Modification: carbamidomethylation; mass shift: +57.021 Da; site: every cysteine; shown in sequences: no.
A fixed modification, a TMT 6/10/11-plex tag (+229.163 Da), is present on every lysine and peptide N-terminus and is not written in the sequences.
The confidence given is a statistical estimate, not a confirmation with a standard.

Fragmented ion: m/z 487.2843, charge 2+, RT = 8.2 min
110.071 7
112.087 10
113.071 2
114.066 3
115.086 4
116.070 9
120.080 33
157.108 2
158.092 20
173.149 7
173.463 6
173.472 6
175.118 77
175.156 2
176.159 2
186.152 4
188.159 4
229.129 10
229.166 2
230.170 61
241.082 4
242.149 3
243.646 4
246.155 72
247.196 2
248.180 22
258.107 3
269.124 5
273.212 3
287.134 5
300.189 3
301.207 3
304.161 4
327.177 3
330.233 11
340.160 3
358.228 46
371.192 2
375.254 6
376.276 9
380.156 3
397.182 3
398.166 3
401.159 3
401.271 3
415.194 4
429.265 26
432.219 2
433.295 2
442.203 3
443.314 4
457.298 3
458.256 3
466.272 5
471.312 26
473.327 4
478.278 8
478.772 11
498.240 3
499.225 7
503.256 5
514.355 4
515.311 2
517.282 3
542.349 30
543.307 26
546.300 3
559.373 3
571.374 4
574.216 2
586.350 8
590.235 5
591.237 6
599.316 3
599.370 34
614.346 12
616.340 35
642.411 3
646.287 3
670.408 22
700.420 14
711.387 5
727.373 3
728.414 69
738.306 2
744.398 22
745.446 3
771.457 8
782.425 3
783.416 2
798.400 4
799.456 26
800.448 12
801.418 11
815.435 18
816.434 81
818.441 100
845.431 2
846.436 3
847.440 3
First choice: AGIAN(deam)AAR (toss-up); alternatively AGIAAN(deam)AR (long shot)
Two adjacent residues could be the other way round.
Explained peaks under the best match:
175.118  y1
246.155  y2
728.414  b6
230.170  whole tag
358.228  b2
616.340  y6
542.349  b4
799.456  b7
471.312  b3
158.092  y1-NH3
700.420  a6
478.772  parent-NH3++
330.233  a2
229.129  y2-NH3
112.087  immonium R-NH3
478.278  parent-H2O++
771.457  a7
503.256  y5
711.387  b6-NH3
443.314  a3
514.355  a4
415.194  y4-NH3
258.107  int AN(deam)A
782.425  b7-NH3
599.316  y6-NH3
301.207  b1
242.149  int GIA
273.212  a1
157.108  y1-H2O
432.219  y4
371.192  int IAN(deam)A

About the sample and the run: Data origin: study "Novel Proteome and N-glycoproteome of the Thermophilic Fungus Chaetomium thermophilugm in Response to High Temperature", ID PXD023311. Derived from Thermochaetoides thermophila. Recorded for this sample: strain: CGMCC 3.17990; material: mycelium; medium: CCM medium; time: 3 days growth; temperature: 30, 50 and 55 °C mixed in one TMT set; fraction: 11. The protease used was trypsin. Instrument used: Q Exactive Plus. Fragmentation used: HCD.